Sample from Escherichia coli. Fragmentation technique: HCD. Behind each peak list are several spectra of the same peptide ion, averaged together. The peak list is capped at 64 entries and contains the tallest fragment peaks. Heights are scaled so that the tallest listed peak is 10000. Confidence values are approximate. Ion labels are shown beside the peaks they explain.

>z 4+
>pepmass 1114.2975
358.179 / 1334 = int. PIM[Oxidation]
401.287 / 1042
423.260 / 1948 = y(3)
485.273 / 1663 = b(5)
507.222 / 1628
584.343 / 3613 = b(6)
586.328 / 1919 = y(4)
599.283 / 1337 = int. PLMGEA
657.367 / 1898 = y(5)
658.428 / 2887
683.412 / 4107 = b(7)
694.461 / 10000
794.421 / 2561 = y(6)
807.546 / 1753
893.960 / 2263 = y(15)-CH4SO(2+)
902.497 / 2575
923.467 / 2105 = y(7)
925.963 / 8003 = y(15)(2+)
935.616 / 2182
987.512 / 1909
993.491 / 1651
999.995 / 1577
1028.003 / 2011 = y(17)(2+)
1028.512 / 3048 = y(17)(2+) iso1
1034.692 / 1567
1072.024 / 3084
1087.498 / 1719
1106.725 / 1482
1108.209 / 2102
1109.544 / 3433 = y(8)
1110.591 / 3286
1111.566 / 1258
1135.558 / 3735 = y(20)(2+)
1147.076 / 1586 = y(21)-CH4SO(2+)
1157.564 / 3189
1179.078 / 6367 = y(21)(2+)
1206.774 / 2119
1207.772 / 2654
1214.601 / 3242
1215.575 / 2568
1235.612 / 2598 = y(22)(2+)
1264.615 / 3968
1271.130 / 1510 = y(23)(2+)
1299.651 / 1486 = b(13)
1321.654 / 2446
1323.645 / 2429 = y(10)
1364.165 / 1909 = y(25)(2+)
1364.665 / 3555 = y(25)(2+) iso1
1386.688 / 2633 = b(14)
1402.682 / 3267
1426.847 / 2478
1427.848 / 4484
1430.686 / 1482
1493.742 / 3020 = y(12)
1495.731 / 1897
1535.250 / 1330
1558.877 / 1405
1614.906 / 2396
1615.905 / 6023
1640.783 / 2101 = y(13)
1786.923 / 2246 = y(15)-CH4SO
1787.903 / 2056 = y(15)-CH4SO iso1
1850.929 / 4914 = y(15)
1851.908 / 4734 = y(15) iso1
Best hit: GDKLAVVSTANQDSPLMGEAISGASGFPIM[Oxidation]GLDVWEHAYYLK (prob. 99%)
Intensity explained: 50%
Backbone bonds with an ion: 21 of 41
From protein: Superoxide dismutase [Mn] (sodA, P00448)
Location: 136-177
Residues whose order the peaks leave open: G1-A5, S8-D13, P15-M17, G18-E19, G23-S25, G26-F27, P28-I29, G31-L32, D33-V34, Y40-K42